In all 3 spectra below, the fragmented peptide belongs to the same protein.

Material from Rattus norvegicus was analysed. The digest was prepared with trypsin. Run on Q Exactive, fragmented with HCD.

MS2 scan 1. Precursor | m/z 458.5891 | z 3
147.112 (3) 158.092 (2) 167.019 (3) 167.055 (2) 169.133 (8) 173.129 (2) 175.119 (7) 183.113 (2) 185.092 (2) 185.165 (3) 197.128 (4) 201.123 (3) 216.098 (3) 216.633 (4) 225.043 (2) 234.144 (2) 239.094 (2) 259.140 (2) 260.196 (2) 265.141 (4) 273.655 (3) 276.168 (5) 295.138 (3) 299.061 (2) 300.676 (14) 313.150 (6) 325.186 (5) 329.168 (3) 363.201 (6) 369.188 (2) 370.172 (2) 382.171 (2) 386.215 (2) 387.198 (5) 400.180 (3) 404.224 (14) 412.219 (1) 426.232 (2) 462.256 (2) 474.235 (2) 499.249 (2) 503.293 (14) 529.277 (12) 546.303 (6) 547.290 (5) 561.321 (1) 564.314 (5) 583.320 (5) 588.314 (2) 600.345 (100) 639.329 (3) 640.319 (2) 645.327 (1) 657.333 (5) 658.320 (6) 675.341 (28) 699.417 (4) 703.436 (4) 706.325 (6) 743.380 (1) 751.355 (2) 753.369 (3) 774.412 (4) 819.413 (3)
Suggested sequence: KFSPSQVPVQTR
Match confidence: very high, 99%
Fragment ions: 175.119 -> y1; 404.224 -> y3; 503.293 -> y4; 600.345 -> y5; 300.676 -> y5++; 699.417 -> y6; 276.168 -> b2; 363.201 -> b3; 547.290 -> b5; 675.341 -> b6; 774.412 -> b7; 158.092 -> y1-NH3; 386.215 -> y3-H2O; 387.198 -> y3-NH3; 583.320 -> y5-NH3; 259.140 -> b2-NH3; 529.277 -> b5-H2O; 265.141 -> b5-H2O++; 657.333 -> b6-H2O; 658.320 -> b6-NH3; 329.168 -> b6-H2O++; 169.133 -> internal-VP-CO; 185.092 -> internal-SP; 197.128 -> internal-VP; 216.098 -> internal-SQ; 295.138 -> internal-PSQ-H2O; 313.150 -> internal-PSQ; 325.186 -> internal-QVP; 400.180 -> internal-SPSQ; 412.219 -> internal-PSQV; 426.232 -> internal-PVQT

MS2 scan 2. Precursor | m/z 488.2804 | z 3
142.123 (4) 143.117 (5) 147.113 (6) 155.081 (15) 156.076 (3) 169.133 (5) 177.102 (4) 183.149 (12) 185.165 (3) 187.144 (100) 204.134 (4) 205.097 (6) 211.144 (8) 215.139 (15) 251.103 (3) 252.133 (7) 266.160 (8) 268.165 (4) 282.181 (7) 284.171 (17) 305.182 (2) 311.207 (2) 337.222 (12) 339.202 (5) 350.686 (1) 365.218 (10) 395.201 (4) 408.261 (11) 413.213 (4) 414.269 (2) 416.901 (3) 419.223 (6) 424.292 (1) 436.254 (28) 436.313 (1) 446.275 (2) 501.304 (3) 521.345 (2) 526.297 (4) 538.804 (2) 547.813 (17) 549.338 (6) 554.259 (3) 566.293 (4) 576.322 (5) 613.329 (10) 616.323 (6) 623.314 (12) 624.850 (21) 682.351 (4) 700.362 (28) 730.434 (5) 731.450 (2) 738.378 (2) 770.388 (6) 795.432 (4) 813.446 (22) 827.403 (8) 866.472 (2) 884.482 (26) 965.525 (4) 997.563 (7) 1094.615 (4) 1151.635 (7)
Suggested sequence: TLPGPLALSSLEHK
Match confidence: very high, 99%
Fragment ions: 147.113 -> y1; 284.171 -> y2; 413.213 -> y3; 526.297 -> y4; 613.329 -> y5; 700.362 -> y6; 350.686 -> y6++; 813.446 -> y7; 884.482 -> y8; 997.563 -> y9; 1094.615 -> y10; 547.813 -> y10++; 1151.635 -> y11; 576.322 -> y11++; 624.850 -> y12++; 416.901 -> y12+++; 215.139 -> b2; 266.160 -> y2-H2O; 395.201 -> y3-H2O; 682.351 -> y6-H2O; 795.432 -> y7-H2O; 866.472 -> y8-H2O; 538.804 -> y10-H2O++; 187.144 -> a2; 155.081 -> internal-PG; 183.149 -> internal-LP-CO; 211.144 -> internal-LP; 252.133 -> internal-PGP; 268.165 -> internal-LPG; 282.181 -> internal-PLA; 339.202 -> internal-GPLA; 365.218 -> internal-LPGP; 436.254 -> internal-PGPLA; 549.338 -> internal-PGPLAL

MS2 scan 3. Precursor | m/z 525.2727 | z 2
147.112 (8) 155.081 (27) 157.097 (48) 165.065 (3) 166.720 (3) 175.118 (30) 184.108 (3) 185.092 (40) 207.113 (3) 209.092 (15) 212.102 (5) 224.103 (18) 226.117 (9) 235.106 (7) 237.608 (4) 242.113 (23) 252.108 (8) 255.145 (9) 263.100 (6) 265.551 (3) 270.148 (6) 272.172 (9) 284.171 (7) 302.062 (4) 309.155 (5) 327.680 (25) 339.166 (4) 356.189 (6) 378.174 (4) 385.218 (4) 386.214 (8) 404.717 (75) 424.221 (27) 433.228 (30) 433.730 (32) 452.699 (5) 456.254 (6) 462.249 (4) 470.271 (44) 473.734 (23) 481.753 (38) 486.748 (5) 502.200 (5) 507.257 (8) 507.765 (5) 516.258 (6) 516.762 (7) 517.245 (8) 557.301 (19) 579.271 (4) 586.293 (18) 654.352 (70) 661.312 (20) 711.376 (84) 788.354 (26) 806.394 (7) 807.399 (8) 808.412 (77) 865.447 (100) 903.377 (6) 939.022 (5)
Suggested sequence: SPGPGPSPTPR
Match confidence: very high, 99%
Fragment ions: 175.118 -> y1; 272.172 -> y2; 470.271 -> y4; 557.301 -> y5; 654.352 -> y6; 327.680 -> y6++; 711.376 -> y7; 356.189 -> y7++; 404.717 -> y8++; 865.447 -> y9; 433.228 -> y9++; 481.753 -> y10++; 185.092 -> b2; 242.113 -> b3; 339.166 -> b4; 255.145 -> y2-NH3; 270.148 -> y5-H2O++; 424.221 -> y9-H2O++; 224.103 -> b3-H2O; 378.174 -> b5-H2O; 157.097 -> a2; 516.258 -> parent-H2O++; 516.762 -> parent-NH3++; 155.081 -> internal-PG; 212.102 -> internal-GPG; 309.155 -> internal-PGPG; 433.730 -> y9++ iso1

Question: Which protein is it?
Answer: Calmodulin regulated spectrin-associated protein family, member 3 (Camsap3, A0A8I6AHT4).

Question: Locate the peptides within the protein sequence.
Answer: TLPGPLALSSLEHK (155-168), SPGPGPSPTPR (796-806), KFSPSQVPVQTR (839-850).

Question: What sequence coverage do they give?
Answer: The peptides include 37 of the 1281 residues of the protein (3%).